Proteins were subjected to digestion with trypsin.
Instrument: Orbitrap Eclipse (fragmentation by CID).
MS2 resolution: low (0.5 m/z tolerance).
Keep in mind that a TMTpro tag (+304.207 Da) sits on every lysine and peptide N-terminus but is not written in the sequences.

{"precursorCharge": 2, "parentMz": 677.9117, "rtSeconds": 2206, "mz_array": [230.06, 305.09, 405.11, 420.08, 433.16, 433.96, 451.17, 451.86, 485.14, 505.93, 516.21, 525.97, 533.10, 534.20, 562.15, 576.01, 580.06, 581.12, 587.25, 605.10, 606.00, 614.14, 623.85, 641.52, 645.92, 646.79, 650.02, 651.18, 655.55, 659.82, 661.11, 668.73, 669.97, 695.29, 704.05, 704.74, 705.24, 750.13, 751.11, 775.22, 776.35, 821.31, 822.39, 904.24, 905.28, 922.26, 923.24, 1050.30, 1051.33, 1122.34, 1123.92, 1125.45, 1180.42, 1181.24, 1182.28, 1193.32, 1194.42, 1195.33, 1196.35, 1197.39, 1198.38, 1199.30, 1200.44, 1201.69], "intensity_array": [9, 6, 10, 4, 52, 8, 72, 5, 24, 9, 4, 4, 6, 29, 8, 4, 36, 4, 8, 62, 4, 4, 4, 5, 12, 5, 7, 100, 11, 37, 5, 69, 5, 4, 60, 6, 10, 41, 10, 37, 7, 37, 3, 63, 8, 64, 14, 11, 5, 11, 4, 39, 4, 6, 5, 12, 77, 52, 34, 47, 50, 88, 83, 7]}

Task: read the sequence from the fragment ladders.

Precursor neutral mass is 1353.809 Da (m/z 677.9117, charge state 2+).

With water plus a proton (19.018) as the starting point, the y ladder from the C-terminus reads:
y1 451.17: +432.15 = K(+304.21)
y2 580.06: +128.89 = E
y3 651.18: +71.12 = A
y4 750.13: +98.95 = V
y5 821.31: +71.18 = A
y6 922.26: +100.95 = T
Interval from the last y ion to the full peptide (MH+): 432.56 = Q with the terminal +304.21

Series: b; read from: N-terminus; start: a proton (1.007):
b2 534.20: +533.19 = a mass that would fit D + N, or Q + T, after taking off the terminal +304.21
b3 605.10: +70.90 = A
b4 704.05: +98.95 = V
b5 775.22: +71.17 = A
b6 904.24: +129.02 = E
From the last b ion to the whole peptide (MH+ - H2O): 432.57 = K(+304.21)

QTAVAEK is the matched peptide, and its calculated mass is 1353.811 Da.

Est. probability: 0.99
Peaks accounted for: 405.11 [a1] | 433.16 [b1 or y1-H2O] | 451.17 [y1] | 505.93 [a2] | 516.21 [b2-H2O] | 534.20 [b2] | 562.15 [y2-H2O] | 580.06 [y2] | 581.12 [y2+i] | 587.25 [b3-H2O] | 605.10 [b3] | 606.00 [b3+i] | 651.18 [y3] | 668.73 [precursor-H2O²⁺] | 704.05 [b4] | 750.13 [y4] | 751.11 [y4+i] | 775.22 [b5] | 776.35 [b5+i] | 821.31 [y5] | 822.39 [y5+i] | 904.24 [b6] | 905.28 [b6+i] | 922.26 [y6] | 923.24 [y6+i]